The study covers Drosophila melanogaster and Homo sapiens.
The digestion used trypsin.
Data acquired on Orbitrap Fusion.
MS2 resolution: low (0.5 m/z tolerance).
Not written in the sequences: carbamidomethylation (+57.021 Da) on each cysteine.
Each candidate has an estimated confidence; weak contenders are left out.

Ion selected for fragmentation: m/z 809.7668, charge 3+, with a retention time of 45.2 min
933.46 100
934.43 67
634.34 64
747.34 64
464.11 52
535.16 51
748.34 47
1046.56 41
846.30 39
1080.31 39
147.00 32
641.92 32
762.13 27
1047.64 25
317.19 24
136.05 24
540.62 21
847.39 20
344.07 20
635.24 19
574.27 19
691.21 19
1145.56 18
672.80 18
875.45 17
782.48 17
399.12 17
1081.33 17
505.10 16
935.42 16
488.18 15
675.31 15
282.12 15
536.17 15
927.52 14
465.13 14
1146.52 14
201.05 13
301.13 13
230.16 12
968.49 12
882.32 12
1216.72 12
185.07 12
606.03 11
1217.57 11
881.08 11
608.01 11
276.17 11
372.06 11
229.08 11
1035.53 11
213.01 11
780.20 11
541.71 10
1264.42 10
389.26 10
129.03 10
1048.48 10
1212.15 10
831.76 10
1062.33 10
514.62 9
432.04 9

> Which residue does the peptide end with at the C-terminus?
It is lysine (K).

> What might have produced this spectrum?
LDDYTTATQAMAVLSVLVAFGLK
Certainty: near certain
Next best: none close

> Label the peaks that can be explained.
y1-18 (129.03); imm. Y (136.05); y1 (147.00); a2 (201.05); b2 (229.08); y3 (317.19); b3 (344.07); y4 (464.11); y4 iso1 (465.13); y5 (535.16); y5 iso1 (536.17); b11^2+ (606.03); b5 (608.01); y6 (634.34); y6 iso1 (635.24); b12^2+ (641.92); b13^2+ or b6-18 (691.21); y7 (747.34); b7-18 (762.13); b7 (780.20); b15-18^2+ (782.48); b16-18^2+ (831.76); y8 (846.30); y8 iso1 (847.39); b8 (881.08); y9 (933.46); y9 iso1 (934.43); y10 (1046.56); y10 iso1 (1047.64); b10-18 (1062.33); b10 (1080.31); b10 iso1 (1081.33); y11 (1145.56); y11 iso1 (1146.52); y12 (1216.72); y12 iso1 (1217.57); b12-18 (1264.42)

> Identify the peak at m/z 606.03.
At m/z 606.03: b11^2+, corresponding to the first 11 residues (LDDYTTATQAM), charge 2+.

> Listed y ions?
y1, y3, y4, y5, y6, y7, y8, y9, y10, y11 and y12.